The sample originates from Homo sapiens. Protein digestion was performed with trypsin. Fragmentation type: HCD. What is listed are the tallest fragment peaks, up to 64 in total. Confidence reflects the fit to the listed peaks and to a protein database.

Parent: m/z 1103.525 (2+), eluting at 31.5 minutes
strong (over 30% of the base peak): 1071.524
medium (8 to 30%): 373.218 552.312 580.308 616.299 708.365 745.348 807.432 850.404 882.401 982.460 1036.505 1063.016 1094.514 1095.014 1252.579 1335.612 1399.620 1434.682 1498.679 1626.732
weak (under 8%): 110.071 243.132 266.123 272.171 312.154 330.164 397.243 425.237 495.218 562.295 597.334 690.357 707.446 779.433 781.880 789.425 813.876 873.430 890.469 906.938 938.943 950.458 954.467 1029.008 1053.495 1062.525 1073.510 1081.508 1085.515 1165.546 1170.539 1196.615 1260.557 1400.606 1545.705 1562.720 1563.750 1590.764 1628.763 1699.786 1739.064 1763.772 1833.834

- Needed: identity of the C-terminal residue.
  The residue is arginine (R).

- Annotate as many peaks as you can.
  y2 (272.171) | y3 (373.218) | y5 (616.299) | y6 (745.348) | y7 (873.430) | y8 (1036.505) | y9 (1165.546) | y10 (1252.579) | y11 (1399.620) | y12 (1498.679) | y13 (1626.732) | y13^2+ (813.876) | y14^2+ (882.401) | y15^2+ (938.943) | y16^2+ (982.460) | b2 (243.132) | b3 (330.164) | b5 (580.308) | b6 (708.365) | b7 (807.432) | b8 (954.467) | b10 (1170.539) | b15 (1833.834) | y11-CH4SO (1335.612) | y12-CH4SO (1434.682) | y14-CH4SO^2+ (850.404) | y15-CH4SO^2+ (906.938) | y16-CH4SO^2+ (950.458) | b3-H2O (312.154) | b4-H2O (425.237) | b5-H2O (562.295) | b6-H2O (690.357) | b7-H2O (789.425) | b8-CH4SO (890.469) | a5 (552.312) | precursor-CH4SO^2+ (1071.524) | precursor-H2O^2+ (1094.514) | precursor-NH3^2+ (1095.014) | int. HQ (266.123) | H immonium (110.071)

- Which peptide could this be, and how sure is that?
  {"LESIHQVM[+15.9949]SEYKENETPR": 0.99}

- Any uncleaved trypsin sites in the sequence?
  1, C-terminal to K12.

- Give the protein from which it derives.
  Putative ankyrin repeat domain-containing protein 26-like protein (ANKRD26P1, Q6NSI1), residues 213 to 230.